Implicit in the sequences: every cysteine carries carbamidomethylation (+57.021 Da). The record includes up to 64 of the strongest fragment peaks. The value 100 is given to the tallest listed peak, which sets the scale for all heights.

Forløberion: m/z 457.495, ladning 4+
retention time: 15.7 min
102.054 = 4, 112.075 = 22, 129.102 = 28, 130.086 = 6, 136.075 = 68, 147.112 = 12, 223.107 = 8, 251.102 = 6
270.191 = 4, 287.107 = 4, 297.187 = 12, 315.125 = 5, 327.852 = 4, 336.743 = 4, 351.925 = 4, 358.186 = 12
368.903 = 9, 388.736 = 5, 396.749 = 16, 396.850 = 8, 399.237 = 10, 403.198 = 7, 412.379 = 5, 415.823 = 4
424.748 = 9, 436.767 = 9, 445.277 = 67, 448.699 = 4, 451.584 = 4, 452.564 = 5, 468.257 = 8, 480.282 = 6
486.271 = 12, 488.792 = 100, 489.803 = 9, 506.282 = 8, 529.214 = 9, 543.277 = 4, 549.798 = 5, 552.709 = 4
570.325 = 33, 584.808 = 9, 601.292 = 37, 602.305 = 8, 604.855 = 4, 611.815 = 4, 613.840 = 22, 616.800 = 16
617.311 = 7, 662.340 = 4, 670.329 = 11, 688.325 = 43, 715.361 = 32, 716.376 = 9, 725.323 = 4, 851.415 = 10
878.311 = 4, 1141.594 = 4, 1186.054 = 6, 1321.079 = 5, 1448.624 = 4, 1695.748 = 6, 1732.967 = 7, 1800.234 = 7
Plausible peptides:
  RLESDSYSPPHVRRK: almost certain
Formula: C78H127N27O24
Monoisotopic mass: 1825.9547 Da
Organism: Homo sapiens
Measured neutral mass: 1825.951 Da
Fragment matches:
m/z 102.05: immonium E
m/z 129.10: y1-H2O+
m/z 130.09: y1-NH3+
m/z 136.08: immonium Y
m/z 147.11: y1+
m/z 223.11: int SY-CO
m/z 251.10: int SY
m/z 270.19: b2+
m/z 297.19: y7+++
m/z 396.75: y6++
m/z 399.24: b3+
m/z 436.77: y7-NH3++
m/z 445.28: y7++
m/z 468.26: b4-H2O+
m/z 480.28: y8-NH3++
m/z 486.27: b4+
m/z 488.79: y8++
m/z 570.33: y9++
m/z 601.29: b5+
m/z 613.84: y10++
m/z 662.34: y11-H2O++
m/z 688.33: b6+

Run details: Sample organism: Homo sapiens. The protease here was trypsin. Fragmentation method: HCD.